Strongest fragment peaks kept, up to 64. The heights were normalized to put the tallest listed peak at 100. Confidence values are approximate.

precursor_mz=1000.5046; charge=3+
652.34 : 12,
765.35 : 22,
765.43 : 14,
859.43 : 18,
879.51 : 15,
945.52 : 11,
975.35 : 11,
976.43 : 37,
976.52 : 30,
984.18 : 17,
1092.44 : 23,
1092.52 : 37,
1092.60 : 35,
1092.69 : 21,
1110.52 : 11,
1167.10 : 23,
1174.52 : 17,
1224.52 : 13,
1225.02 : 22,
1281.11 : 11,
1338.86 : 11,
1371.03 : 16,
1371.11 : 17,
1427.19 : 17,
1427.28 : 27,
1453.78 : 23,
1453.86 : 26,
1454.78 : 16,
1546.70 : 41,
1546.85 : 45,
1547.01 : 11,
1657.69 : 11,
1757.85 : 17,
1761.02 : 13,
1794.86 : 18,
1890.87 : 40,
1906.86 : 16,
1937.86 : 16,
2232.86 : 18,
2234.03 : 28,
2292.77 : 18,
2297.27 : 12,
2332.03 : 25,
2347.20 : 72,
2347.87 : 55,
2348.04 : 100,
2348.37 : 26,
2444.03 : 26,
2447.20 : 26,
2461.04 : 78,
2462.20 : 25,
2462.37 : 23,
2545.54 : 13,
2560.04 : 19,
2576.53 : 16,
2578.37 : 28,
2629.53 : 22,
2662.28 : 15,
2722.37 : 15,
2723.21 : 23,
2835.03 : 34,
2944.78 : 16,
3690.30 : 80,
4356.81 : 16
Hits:
1) INVLVIDNQTNNDPDELVNNNVEYLK	90%
Elemental formula: C129H207N35O47
Precursor error: +1.2 ppm
Backbone bonds with an ion: 14 of 25
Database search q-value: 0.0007
Protein: DNA primase (dnaG, A0AAE2EHX6)
Location: 327-352
Neutral mass: 2998.492 Da
Order not fixed by the main ion series: I1-L4, N8-T10, P14-E16, V18-N19, N21-V22, E23-Y24
Fragment matches: b6 652.34, y6 765.35, y7 879.51, y16++ or b17-H2O++ 945.52, y8-H2O 975.35, y8-NH3 976.43, y9 1092.52, b10 1110.52, y20++ 1174.52, b22++ 1225.02, y22++ 1281.11, b12 1338.86, b24++ 1371.11, b25++ 1427.28, b13 1453.86, b13 13C 1454.78, y13 1546.85, y15-H2O 1757.85, b16 1794.86, y19 2232.86, y19 13C 2234.03, b21-NH3 2332.03, y20 2347.87, y21-NH3 2444.03, y21 2461.04, y21 13C 2462.20, y22 2560.04, b24-H2O 2722.37, b24-H2O 13C 2723.21

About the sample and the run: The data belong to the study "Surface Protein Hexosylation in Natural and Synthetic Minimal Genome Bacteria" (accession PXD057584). Species listed for the study: Mycoplasmoides genitalium G37 and Mycoplasma mycoides subsp. capri str. GM12. Sample details: strain: JCVI-Syn3A; material: membrane-enriched cell fraction; genotype: synthetic minimal genome; medium: SP4 medium with 3 mg/mL maltose; time: stationary phase; extract: trypsin/Lys-C digest, C18 cleanup. The digesting enzyme was trypsin. The instrument in this experiment was LTQ Orbitrap Velos Pro. Fragments were measured at unit resolution, so match them within 0.5 m/z.